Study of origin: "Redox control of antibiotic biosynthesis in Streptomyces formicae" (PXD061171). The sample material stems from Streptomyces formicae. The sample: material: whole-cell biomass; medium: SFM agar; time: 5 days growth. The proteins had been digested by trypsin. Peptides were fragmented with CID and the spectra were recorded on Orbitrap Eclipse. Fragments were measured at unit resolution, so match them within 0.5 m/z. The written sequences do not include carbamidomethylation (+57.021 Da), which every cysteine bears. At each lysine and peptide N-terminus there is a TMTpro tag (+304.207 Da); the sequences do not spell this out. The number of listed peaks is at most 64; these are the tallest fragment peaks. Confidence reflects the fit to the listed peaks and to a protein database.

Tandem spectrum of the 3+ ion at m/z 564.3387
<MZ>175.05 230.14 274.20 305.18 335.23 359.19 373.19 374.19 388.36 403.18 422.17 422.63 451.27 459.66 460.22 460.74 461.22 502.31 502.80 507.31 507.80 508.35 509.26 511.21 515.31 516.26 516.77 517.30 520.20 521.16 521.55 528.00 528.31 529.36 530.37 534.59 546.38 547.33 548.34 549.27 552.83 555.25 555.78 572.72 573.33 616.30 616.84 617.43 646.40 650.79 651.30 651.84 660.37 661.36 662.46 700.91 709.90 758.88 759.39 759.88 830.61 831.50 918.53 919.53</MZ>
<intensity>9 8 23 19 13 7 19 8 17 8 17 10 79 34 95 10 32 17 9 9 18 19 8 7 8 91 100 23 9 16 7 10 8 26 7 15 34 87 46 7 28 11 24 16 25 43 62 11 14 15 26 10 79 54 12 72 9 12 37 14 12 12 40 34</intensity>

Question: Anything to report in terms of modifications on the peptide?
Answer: None to report.

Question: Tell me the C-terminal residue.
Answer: It is arginine (R).

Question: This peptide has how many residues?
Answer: It contains 14 residues.

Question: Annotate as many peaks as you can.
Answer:
175.05 y1
274.20 y2
373.19 y3
460.22 y4
547.33 y5
660.37 y6
830.61 y8
646.40 b3
359.19 b4(2+)
918.53 b7
459.66 b7(2+)
516.77 b8(2+)
573.33 b9(2+)
616.84 b10(2+)
709.90 b12(2+)
759.39 b13(2+)
507.31 b8-18(2+)

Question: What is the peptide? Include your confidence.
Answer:
- VIEASGGILSSVVR	0.99